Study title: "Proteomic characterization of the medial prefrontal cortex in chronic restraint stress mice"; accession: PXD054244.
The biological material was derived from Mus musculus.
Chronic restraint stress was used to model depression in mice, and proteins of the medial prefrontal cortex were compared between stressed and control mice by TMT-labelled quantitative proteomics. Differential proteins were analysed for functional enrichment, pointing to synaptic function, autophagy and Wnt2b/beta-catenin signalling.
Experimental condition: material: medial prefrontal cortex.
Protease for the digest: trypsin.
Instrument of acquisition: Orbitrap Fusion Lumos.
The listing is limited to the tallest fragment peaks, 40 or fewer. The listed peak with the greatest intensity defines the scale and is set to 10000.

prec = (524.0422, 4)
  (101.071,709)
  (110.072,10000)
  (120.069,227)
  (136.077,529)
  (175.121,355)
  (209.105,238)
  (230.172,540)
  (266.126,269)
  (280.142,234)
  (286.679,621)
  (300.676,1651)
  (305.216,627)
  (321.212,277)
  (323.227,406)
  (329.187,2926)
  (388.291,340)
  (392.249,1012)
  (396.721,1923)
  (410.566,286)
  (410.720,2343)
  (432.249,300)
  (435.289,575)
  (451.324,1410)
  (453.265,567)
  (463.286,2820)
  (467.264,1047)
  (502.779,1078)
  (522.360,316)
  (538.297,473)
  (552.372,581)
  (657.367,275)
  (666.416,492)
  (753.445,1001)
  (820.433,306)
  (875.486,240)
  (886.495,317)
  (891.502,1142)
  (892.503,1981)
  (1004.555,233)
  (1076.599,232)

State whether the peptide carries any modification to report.
Yes. To be listed: a TMTpro tag on the N-terminus and a TMTpro tag on K14.

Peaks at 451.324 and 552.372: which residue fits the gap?
Delta = 101.048; match: threonine (T) (residue mass 101.048).

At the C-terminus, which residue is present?
Lysine [K].

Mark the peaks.
y1 +K[TMTpro] (451.324), y2 +T (552.372), y3 +N (666.416), y4 +S (753.445), b1 +[TMTpro]-S (392.249), b2 +A (463.286), b3²⁺ +H (300.676), b4 +G (657.367), b4²⁺ (329.187), b5 +Y (820.433), b5²⁺ (410.720), b6²⁺ +I (467.264), b7 +A (1004.555), b7²⁺ (502.779), b8²⁺ +A (538.297), y5-H2O²⁺ (432.249), a2 (435.289), internal AH (209.105), internal HQ (266.126), internal AAH (280.142), immonium Q (101.071), immonium H (110.072), immonium Y (136.077), tag ion (305.216)

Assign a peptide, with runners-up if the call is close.
[TMTpro]-SAHGYIAAHQSNTK[TMTpro] (99%)